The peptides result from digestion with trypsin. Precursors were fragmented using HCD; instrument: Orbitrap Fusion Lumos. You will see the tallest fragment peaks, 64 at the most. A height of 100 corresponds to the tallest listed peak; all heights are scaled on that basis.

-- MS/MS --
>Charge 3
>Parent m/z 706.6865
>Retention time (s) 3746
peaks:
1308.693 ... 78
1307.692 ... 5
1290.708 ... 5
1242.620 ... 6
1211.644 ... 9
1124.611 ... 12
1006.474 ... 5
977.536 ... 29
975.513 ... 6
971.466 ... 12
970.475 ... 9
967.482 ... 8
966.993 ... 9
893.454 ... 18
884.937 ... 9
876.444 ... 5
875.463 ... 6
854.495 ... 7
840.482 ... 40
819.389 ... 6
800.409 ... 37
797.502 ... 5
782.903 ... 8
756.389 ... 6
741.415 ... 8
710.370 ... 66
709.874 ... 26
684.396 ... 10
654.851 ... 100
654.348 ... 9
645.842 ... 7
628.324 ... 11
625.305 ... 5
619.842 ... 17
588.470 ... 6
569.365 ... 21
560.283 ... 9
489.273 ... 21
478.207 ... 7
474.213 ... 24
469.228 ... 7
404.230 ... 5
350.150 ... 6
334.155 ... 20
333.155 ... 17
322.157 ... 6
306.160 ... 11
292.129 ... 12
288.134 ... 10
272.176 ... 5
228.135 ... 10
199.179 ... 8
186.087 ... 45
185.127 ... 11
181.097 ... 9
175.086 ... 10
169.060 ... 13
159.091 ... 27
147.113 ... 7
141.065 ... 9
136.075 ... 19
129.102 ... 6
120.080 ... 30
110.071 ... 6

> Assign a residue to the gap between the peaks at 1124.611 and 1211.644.
They sit 87.033 apart, and that matches serine (S) (residue mass 87.032).

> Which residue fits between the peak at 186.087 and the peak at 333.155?
Taking the difference yields 147.068, in agreement with phenylalanine (F), residue mass 147.068.

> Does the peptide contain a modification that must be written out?
Yes, as follows: a heavy SILAC label on R18.

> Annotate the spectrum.
185.13	y1
569.37	y5
684.40	y6
840.48	y8
977.54	y9
489.27	y9(2+)
1124.61	y10
1211.64	y11
1308.69	y12
654.85	y12(2+)
800.41	y14(2+)
893.45	y15(2+)
966.99	y16(2+)
186.09	b2
333.16	b3
645.84	y12-H2O(2+)
709.87	y13-H2O(2+)
710.37	y13-NH3(2+)
884.94	y15-NH3(2+)
169.06	b2-NH3
292.13	internal-YQ
306.16	internal-FW-CO
322.16	internal-WY-CO
334.16	internal-FW
350.15	internal-WY
478.21	internal-WYQ
110.07	imm H
120.08	imm F
136.08	imm Y
159.09	imm W

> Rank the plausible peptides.
ANFWYQPSFHGVDLSALR(+10)
Confidence: almost certain, 99%
Competing matches: -